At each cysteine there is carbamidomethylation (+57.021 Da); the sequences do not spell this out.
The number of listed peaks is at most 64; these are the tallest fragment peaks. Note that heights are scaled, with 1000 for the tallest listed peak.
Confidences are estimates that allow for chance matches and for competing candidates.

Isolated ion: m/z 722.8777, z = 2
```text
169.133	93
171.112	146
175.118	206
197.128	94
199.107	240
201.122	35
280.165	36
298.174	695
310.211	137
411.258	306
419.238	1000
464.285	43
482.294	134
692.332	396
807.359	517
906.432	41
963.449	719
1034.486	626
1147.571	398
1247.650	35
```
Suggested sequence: TPVLAGVN(deam)GTDPFR (0.99)
PTMs: deamidation on N8
Formula: C64H101N17O21
Mass error: +3.5 ppm
Share of listed intensity explained: 99%
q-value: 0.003
Precursor neutral mass: 1443.741 Da
Stretches of unproven order: T1-P2, G9-D11, P12-F13
Peak identities: 169.13 (int PV-CO) | 171.11 (a2) | 175.12 (y1) | 197.13 (int PV) | 199.11 (b2) | 280.17 (b3-H2O) | 298.17 (b3) | 310.21 (int PVL) | 411.26 (b4) | 419.24 (y3) | 464.29 (b5-H2O) | 482.29 (b5) | 692.33 (y6) | 807.36 (y7) | 906.43 (y8) | 963.45 (y9) | 1034.49 (y10) | 1147.57 (y11)

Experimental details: Experimental condition: organism: Homo sapiens; material: dental calculus (archaeological); extract: SP3 protein extraction, trypsin digest. The digestion used trypsin. MS/MS acquired on Q Exactive.